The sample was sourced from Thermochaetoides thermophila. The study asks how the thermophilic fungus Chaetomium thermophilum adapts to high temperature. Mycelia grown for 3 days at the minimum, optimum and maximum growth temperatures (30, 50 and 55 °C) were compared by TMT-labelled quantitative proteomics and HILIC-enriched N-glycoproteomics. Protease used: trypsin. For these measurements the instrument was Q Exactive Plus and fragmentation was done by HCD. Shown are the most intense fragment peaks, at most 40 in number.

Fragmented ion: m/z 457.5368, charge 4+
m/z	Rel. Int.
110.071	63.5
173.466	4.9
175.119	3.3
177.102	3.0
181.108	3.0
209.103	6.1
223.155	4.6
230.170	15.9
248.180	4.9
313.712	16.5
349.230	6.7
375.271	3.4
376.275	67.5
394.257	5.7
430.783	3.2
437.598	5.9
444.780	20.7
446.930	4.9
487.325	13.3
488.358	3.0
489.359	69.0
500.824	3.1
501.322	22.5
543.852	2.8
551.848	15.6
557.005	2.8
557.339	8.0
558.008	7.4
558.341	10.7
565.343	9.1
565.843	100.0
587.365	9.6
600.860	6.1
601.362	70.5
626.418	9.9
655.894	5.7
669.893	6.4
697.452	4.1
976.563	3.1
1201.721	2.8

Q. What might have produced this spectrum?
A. [TMT6plex]-AK[TMT6plex]ETIEAHIK[TMT6plex] [99%]

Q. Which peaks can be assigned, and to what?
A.
b(6)++ 565.843
b(7)++ 601.362
y(2) 489.359
y(1) 376.275
H immonium 110.071
b(5)++ 501.322
b(4)++ 444.780
y(3)++ 313.712
tag ion 230.170
y(3) 626.418
y(4)++ 349.230
b(8)++ 669.893
int(AH) 209.103
b(3)++ 394.257
b(8)+++ 446.930
y(4) 697.452
int(AH-CO) 181.108
b(7) 1201.721

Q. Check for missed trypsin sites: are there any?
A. Number missed: 1, directly after K2.

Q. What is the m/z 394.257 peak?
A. At m/z 394.257: b(3)++, corresponding to the first 3 residues (AKE), charge 2+.

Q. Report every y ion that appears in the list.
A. y1, y2, y3 and y4.